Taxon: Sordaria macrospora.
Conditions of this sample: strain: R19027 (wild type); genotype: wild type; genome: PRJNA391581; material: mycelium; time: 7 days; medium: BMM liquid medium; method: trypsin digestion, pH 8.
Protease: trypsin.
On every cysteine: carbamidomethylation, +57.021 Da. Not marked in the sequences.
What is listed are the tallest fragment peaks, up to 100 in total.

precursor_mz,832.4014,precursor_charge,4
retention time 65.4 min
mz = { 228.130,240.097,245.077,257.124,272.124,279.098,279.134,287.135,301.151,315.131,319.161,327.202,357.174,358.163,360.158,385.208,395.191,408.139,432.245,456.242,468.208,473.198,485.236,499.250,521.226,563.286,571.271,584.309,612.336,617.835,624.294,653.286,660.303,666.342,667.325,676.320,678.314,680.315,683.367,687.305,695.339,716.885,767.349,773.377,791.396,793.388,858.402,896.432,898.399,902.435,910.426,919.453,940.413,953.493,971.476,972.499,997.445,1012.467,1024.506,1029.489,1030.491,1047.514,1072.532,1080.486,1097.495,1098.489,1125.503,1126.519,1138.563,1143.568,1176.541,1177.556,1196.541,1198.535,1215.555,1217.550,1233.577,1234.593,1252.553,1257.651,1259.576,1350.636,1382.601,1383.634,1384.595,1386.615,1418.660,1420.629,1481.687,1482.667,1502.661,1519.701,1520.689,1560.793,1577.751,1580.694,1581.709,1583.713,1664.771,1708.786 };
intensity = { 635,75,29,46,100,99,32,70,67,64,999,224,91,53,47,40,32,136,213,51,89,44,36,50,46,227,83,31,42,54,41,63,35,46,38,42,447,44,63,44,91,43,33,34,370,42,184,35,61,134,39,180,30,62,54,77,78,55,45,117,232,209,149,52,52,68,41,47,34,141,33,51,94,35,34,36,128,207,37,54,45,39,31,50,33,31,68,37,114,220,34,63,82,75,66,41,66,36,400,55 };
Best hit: NIVGDLAQSGSIGHNNMVTGQGEQQLDMIN(deam)GK, strong, 95%
Elemental formula: C136H224N42O51S2
Monoisotopic mass: 3325.5667 Da
Error: +2.9 ppm
Explained intensity: 56%
Bond coverage: 18 of 31
Protein match: Uncharacterized protein (SMACR_00508, A0A8S9A3A0)
Neutral mass: 3325.576 Da
What each peak is:
228.130  b2
257.124  internal QQ
272.124  internal VGD
287.135  internal AQS
301.151  y3-H2O
315.131  internal QGE
319.161  y3
327.202  b3
357.174  internal QLD
360.158  internal LDM
385.208  internal IVGD
432.245  y4
485.236  internal QQLD
499.250  b5
563.286  y5
612.336  b6
660.303  y6-H2O
666.342  b7-NH3
678.314  y6
683.367  b7
773.377  y7-H2O
791.396  y7
902.435  y8-NH3
919.453  y8
1024.506  b11-H2O
1029.489  y9-H2O
1030.491  y9-NH3
1047.514  y9
1138.563  b12-NH3
1176.541  y10
1177.556  y22-H2O++
1215.555  y11-H2O
1233.577  y11
1259.576  b25-H2O++
1418.660  y13
1502.661  y14-NH3
1519.701  y14
1577.751  b16
1708.786  b17